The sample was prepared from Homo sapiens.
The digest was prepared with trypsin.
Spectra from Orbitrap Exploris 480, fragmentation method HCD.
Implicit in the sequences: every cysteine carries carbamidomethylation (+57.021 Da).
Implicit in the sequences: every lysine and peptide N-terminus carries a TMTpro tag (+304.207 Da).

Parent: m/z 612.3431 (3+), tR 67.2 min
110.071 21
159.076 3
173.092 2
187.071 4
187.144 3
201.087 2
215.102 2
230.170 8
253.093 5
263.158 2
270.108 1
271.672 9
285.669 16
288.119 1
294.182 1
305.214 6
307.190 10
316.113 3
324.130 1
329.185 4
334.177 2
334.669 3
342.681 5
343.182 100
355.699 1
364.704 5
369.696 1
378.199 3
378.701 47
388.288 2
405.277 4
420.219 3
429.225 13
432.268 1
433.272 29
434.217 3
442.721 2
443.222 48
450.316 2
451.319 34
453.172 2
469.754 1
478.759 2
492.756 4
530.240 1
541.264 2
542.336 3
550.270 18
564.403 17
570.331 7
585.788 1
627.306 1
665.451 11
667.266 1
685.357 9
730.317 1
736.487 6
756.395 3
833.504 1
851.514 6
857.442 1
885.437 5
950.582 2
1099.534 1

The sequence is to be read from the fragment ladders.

With m/z 612.3431 and charge 3+, the precursor has a neutral mass of 1834.007 Da.

y ladder from the C-terminus, baseline water + proton = 19.018:
y1 451.319: +432.301 = K(+304.21)
y2 564.403: +113.084 = L/I
y3 665.451: +101.048 = T
y4 736.487: +71.036 = A
y5 851.514: +115.027 = D
y6 950.582: +99.068 = V
MH+ exceeds the last y ion by 884.43, corresponding to a gap (residues unknown)

b series from the N-terminal end, starting value H+ (1.007):
b1 433.272: +432.265 = Q with the terminal +304.21
b2 570.331: +137.059 = H
b3 685.357: +115.026 = D
b4 756.395: +71.038 = A
b5 885.437: +129.042 = E
b7 1099.534: +214.097 = a gap, perhaps D + V

The peptide matched here is QHDAEVDATLK; its mass is calculated as 1834.008 Da. Telling L from I takes more than these masses.

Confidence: almost certain
Interpreted peaks:
451.32: y_1
564.40: y_2
665.45: y_3
736.49: y_4
851.51: y_5
950.58: y_6
433.27: b_1
570.33: b_2
285.67: b_2^2
685.36: b_3
343.18: b_3^2
756.40: b_4
378.70: b_4^2
885.44: b_5
443.22: b_5^2
492.76: b_6^2
1099.53: b_7
550.27: b_7^2
585.79: b_8^2
833.50: y_5-H2O
334.18: b_3-H2O^2
334.67: b_3-NH3^2
369.70: b_4-H2O^2
434.22: b_5-H2O^2
541.26: b_7-H2O^2
627.31: b_9-H2O^2
405.28: a_1
542.34: a_2
857.44: a_5
159.08: internal DA-CO
173.09: internal AT
187.07: internal DA
201.09: internal AE
215.10: internal VD
253.09: internal HD
270.11: internal DAT-H2O
288.12: internal DAT
316.11: internal DAE
324.13: internal HDA
453.17: internal HDAE
110.07: immonium H
305.21: cleaved tag